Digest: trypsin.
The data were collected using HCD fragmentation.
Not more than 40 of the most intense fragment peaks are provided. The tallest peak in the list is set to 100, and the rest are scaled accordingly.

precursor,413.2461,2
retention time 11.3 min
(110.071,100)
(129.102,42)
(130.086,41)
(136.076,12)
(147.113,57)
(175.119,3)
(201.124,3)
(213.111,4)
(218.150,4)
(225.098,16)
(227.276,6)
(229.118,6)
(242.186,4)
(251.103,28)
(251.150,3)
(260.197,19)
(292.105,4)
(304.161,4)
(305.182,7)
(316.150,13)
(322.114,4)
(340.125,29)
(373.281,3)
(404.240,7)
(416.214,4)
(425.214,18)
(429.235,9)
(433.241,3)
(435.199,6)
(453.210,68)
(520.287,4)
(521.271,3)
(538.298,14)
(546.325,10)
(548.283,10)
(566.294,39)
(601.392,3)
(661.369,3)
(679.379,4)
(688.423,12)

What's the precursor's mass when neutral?
Take the m/z, subtract 1.00728, multiply what remains by 2, and you get 824.478 Da.

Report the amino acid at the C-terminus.
K, lysine.

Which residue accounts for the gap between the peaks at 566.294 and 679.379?
The step is 113.085; leucine or isoleucine (L/I) has residue mass 113.084 and matches it.

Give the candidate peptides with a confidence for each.
HSDIILK, very strong

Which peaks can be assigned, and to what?
110.071: H immonium; 453.210: b4; 147.113: y1; 129.102: y1-H2O; 130.086: y1-NH3; 566.294: b5; 340.125: b3; 260.197: y2; 425.214: a4; 225.098: b2; 538.298: a5; 316.150: int. SDI; 688.423: y6; 548.283: b5-H2O; 429.235: int. SDII; 404.240: precursor-H2O^2+; 435.199: b4-H2O; 229.118: int. DI; 242.186: y2-H2O; 322.114: b3-H2O; 679.379: b6; 201.124: int. DI-CO; 661.369: b6-H2O; 373.281: y3; 601.392: y5